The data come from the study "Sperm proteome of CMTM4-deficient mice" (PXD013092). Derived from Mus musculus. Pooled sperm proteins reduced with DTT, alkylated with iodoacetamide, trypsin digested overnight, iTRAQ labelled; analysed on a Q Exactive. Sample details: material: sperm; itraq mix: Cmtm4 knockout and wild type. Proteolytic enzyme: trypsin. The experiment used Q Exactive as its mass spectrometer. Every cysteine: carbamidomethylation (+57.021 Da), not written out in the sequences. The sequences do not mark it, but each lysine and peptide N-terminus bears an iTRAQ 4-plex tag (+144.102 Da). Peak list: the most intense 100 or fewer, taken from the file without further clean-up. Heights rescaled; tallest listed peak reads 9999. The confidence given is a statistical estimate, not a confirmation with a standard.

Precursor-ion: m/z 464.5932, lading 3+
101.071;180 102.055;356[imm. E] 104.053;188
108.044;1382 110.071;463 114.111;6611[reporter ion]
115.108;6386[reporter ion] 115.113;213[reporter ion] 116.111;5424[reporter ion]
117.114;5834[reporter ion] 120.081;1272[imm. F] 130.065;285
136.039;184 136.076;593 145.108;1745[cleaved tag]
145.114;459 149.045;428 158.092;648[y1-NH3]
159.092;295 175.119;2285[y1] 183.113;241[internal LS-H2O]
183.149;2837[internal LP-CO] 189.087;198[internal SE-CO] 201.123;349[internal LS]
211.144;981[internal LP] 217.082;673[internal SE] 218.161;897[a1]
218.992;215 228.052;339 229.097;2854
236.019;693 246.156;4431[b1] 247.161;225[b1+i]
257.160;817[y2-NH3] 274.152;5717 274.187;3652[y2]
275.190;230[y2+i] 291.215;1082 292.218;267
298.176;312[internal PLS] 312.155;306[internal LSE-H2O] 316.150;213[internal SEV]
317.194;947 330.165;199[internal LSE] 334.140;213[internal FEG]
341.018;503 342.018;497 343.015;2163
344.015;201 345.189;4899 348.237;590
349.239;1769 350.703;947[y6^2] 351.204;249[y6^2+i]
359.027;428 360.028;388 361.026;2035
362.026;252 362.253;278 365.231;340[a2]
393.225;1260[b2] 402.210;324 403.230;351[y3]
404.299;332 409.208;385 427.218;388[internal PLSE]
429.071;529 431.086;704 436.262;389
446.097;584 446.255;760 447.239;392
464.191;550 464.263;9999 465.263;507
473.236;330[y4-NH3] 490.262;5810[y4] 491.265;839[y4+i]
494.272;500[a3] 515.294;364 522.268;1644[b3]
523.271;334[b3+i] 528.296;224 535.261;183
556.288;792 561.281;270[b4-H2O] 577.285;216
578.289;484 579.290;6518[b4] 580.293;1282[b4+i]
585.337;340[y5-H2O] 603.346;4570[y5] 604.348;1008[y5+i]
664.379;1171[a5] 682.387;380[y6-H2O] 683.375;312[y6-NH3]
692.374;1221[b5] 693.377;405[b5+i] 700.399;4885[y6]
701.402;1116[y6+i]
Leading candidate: TFEGLPLSEVR [high, 99%]
Calculated monoisotopic mass: 1390.7578 Da
Precursor error: -0.0 ppm
Share of listed intensity explained: 64%
Bond coverage: 10 of 10
Species: Mus musculus
Observed mass: 1390.758 Da